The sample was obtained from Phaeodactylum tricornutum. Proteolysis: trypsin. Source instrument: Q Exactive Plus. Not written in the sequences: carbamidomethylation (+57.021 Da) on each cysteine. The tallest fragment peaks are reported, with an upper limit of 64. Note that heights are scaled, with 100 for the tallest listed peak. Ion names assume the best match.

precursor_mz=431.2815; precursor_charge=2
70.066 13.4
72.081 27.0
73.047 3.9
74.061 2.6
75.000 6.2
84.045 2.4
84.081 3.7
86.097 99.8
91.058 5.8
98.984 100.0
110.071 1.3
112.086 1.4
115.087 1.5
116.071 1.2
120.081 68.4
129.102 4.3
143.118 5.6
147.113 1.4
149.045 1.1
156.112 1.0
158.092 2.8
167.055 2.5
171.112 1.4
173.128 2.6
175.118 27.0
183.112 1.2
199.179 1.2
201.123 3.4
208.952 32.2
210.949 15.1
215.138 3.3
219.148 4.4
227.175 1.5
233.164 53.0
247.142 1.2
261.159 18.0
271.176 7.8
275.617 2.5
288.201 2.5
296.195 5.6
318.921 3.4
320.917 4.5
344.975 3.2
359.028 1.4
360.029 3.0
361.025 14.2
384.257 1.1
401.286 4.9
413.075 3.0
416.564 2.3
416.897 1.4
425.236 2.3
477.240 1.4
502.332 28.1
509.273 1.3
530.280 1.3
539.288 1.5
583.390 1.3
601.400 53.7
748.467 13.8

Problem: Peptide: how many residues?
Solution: Residues: 7.

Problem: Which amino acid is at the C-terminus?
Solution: R = arginine.

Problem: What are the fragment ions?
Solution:
175.118  y1
288.201  y2
401.286  y3
502.332  y4
601.400  y5
748.467  y6
261.159  b2
158.092  y1-NH3
271.176  y2-NH3
384.257  y3-NH3
583.390  y5-H2O
233.164  a2
173.128  internal VT-CO
183.112  internal VT-H2O
199.179  internal LL-CO
201.123  internal VT
215.138  internal TL
219.148  internal FV-CO
227.175  internal LL
247.142  internal FV
72.081  immonium V
74.061  immonium T
86.097  immonium L/I
112.086  immonium R-NH3
120.081  immonium F

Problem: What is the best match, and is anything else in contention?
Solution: LFVTLLR (prob. 0.99)

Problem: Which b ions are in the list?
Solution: b2.

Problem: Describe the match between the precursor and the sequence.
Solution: Against the calculated m/z of 431.2815, the error is +0.1 ppm.

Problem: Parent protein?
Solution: GST C-terminal domain-containing protein (PHATR_4227, B5Y516), residues 240 to 246.